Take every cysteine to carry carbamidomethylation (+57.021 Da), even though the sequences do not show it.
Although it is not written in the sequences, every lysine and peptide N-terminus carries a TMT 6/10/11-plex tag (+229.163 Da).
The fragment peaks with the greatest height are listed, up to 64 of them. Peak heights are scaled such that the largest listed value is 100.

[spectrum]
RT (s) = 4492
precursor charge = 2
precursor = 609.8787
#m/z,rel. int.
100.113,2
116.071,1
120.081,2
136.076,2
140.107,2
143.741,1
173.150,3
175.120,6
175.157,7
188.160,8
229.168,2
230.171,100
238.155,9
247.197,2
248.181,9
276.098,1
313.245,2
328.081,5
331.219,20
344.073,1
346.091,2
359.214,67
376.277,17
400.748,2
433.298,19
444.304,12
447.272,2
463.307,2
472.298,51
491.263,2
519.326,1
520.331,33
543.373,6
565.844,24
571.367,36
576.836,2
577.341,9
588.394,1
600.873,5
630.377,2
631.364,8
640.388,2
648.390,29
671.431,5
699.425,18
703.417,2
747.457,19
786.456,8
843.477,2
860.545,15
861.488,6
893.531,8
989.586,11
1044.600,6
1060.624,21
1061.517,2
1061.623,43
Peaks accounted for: 376.277 is y1, 433.298 is y2, 520.331 is y3, 648.390 is y4, 747.457 is y5, 860.545 is y6, 359.214 is b1, 472.298 is b2, 571.367 is b3, 699.425 is b4, 786.456 is b5, 843.477 is b6, 630.377 is y4-H2O, 631.364 is y4-NH3, 331.219 is a1, 444.304 is a2, 543.373 is a3, 671.431 is a4, 600.873 is precursor-H2O++, 230.171 is cleaved tag
Assignment: ELVQSGK
Estimated probability: 0.99
Not ruled out: none close
Modifications: only the fixed ones; Molecular formula: C48[13C]8H97N11[15N]2O16; Monoisotopic mass: 1217.7385 Da; Order taken from the database: none

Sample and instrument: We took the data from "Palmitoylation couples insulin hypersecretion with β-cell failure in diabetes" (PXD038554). The sample is from Mus musculus. Conditions of this sample: material: pancreatic islets; extract: acyl-RAC palmitoylated protein enrichment. Peptides were produced with trypsin as the protease. Instrument used: Q Exactive HF.